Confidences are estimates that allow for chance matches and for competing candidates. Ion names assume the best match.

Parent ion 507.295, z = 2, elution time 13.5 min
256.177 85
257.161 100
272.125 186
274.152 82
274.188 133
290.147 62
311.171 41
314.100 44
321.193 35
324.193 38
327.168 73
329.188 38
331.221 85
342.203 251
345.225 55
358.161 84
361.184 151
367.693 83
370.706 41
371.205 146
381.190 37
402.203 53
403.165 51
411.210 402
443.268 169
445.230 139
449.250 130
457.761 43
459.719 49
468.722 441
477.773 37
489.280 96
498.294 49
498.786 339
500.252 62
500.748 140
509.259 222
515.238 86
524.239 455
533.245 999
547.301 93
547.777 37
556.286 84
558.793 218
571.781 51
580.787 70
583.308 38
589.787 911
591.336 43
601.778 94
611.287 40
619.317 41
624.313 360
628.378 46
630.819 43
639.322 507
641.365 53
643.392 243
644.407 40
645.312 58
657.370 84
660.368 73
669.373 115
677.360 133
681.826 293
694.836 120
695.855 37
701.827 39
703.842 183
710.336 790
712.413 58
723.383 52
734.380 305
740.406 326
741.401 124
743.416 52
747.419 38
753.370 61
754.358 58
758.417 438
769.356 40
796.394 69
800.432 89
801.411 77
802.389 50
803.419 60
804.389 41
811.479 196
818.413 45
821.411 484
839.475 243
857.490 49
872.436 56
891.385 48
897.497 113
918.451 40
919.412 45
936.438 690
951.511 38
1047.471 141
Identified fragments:
- y7, 758.417
- prec-NH3^2, 498.786
- b7, 740.406
- b8, 839.475
- y6, 643.392
- a8, 811.479
- b3, 371.205
- y2, 274.188
- y8-NH3^2, 449.250
- b6, 669.373
- y8-NH3, 897.497
- y2-NH3, 257.161
- b2, 256.177
- b5, 556.286
- a7, 712.413
- y3, 345.225
- b7-NH3, 723.383
- prec-H2O^2, 498.294
- y8^2, 457.761
- b7^2, 370.706
Best candidate: VRDGQLAVR (0.99)
Mods: none
Calculated mass: 1012.5778 Da
Explained intensity: 20%
Cleavages seen: 7 of 8
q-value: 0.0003
Specificity: one end was not made by the enzyme

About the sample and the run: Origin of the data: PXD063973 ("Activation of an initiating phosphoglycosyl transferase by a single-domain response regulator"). The analysed material came from Myxococcus xanthus DK 1622. The study asks how the phosphorylated single-domain response regulator EpsW activates exopolysaccharide biosynthesis in Myxococcus xanthus. It compares whole-cell proteomes of an epsW deletion mutant and wild type, and uses MiniTurbo proximity labelling (mTurbo-EpsW versus an sfGFP-mTurbo control) in wild type, difE and difD difG mutant backgrounds to find EpsW interaction partners. The sample: strain: DK1622 background; material: cells. The peptides result from digestion with trypsin. Instrument: Orbitrap Exploris 480 (fragmentation by HCD).